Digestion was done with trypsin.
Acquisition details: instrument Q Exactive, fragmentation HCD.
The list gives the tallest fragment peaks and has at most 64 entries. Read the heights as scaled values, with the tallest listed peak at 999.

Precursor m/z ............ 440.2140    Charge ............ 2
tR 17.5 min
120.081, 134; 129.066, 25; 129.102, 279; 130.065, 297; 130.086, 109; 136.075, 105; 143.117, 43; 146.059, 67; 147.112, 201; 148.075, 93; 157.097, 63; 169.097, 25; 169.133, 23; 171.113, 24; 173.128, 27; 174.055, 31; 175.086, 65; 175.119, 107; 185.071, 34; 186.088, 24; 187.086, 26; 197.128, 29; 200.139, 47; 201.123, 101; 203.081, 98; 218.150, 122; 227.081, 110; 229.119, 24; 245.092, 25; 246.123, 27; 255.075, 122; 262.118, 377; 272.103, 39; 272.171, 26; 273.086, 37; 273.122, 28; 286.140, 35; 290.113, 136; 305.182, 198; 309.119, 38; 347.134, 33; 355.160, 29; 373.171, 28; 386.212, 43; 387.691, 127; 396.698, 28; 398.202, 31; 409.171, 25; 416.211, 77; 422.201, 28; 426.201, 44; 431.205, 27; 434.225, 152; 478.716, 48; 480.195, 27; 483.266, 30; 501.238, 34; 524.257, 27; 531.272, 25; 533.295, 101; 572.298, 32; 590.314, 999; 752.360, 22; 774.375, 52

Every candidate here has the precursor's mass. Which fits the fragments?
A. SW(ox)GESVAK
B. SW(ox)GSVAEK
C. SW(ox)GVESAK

Which one? C, SW(ox)GVESAK. b and y ions that find a matching peak: 7 for A, 6 for B and 9 for C.

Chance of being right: 90%
Peak assignments: y1-H2O 129.102, y1-NH3 130.086, y1 147.112, GV internal 157.097, y2-H2O 200.139, y2-NH3 201.123, y2 218.150, VE internal 229.119, a2 262.118, b2-H2O 272.103, GVE internal 286.140, b2 290.113, y3 305.182, b3 347.134, GVES internal 373.171, y7-H2O²⁺ 387.691, y7²⁺ 396.698, y4-H2O 416.211, prec-H2O²⁺ 431.205, y4 434.225, y5 533.295, y6-H2O 572.298, y6 590.314, y7-H2O 774.375